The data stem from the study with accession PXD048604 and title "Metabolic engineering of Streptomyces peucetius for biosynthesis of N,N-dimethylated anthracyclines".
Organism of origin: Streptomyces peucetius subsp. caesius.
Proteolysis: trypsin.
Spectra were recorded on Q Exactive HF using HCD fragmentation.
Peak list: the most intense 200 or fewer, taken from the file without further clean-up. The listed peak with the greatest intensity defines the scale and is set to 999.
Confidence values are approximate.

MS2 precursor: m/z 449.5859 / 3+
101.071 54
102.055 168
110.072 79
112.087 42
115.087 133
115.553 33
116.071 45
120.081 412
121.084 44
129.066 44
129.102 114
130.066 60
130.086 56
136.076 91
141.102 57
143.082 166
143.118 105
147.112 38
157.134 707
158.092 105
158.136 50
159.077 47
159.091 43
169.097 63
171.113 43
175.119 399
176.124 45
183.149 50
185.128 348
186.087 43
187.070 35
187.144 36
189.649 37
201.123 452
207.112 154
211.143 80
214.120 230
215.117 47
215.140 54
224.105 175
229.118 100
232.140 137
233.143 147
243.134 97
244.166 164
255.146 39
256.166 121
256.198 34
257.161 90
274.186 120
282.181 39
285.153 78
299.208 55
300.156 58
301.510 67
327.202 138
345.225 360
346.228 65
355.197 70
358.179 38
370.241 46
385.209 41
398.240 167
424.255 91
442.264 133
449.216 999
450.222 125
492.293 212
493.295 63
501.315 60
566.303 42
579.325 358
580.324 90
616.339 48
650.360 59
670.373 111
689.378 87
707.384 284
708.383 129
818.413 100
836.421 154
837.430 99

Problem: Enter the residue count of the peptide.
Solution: It has 14 residues.

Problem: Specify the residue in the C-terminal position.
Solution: Arginine [R].

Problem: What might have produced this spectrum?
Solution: ALAAALEGASFAVR - 0.99

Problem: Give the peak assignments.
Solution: y(1) (175.119), y(2) (274.186), y(3) (345.225), y(4) (492.293), y(5) (579.325), y(6) (650.360), y(7) (707.384), y(8) (836.421), b(2) (185.128), b(3) (256.166), b(4) (327.202), b(5) (398.240), y(1)-NH3 (158.092), y(2)-NH3 (257.161), y(7)-H2O (689.378), y(8)-H2O (818.413), a(2) (157.134), a(4) (299.208), int. GA-CO (101.071), int. AA-CO (115.087), int. GA (129.066), int. AA (143.082), int. AV-CO (143.118), int. AS (159.077), int. AV (171.113), int. EG (187.070), int. AAA (214.120), int. LE-CO (215.140), int. LE (243.134), int. LEG (300.156), int. AALE (385.209), E immonium (102.055), R-NH3 immonium (112.087), F immonium (120.081), F immonium 13C (121.084), a(2) 13C (158.136), y(1) 13C (176.124), y(3) 13C (346.228), y(4) 13C (493.295), y(5) 13C (580.324), y(7) 13C (708.383), y(8) 13C (837.430)

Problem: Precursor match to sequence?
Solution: The calculated m/z equals 449.5857; accordingly, the error equals +0.3 ppm.

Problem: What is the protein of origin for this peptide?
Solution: DNA topoisomerase 1 (topA, A0ABY6I9D3), residues 271 to 284.

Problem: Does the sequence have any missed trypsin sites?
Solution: Count: 0.

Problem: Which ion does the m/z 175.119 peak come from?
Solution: mz=175.119; ion=y(1); description=the last residue (R), charge 1+